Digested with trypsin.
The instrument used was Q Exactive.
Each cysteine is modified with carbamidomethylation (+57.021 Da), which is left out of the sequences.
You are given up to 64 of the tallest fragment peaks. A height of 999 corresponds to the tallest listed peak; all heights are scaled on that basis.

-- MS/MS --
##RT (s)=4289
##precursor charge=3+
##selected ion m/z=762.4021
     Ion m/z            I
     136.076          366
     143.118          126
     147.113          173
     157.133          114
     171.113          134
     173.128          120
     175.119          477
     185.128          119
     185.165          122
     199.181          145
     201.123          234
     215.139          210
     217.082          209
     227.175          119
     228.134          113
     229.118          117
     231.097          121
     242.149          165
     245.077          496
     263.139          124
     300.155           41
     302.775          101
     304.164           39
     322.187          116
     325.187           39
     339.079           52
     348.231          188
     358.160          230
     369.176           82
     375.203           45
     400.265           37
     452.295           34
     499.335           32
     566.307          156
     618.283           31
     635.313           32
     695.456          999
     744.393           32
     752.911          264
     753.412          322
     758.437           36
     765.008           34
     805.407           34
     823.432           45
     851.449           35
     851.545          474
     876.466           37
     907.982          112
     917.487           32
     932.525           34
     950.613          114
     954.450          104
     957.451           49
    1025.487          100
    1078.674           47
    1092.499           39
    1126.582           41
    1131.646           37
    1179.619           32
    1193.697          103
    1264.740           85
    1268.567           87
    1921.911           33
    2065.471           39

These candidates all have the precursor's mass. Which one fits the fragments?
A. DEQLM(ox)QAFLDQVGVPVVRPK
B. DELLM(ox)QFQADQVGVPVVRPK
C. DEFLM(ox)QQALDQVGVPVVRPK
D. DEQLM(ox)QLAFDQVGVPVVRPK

Choice B, DELLM(ox)QFQADQVGVPVVRPK.

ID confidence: near certain
Interpreted peaks: y1 (147.113), y3 (400.265), y4 (499.335), y6 (695.456), y6^2 (348.231), y8 (851.545), y9 (950.613), y10 (1078.674), y11 (1193.697), y12 (1264.740), y16^2 (907.982), b2 (245.077), b3 (358.160), b5 (618.283), b9 (1092.499), a2 (217.082), PVVR internal (452.295)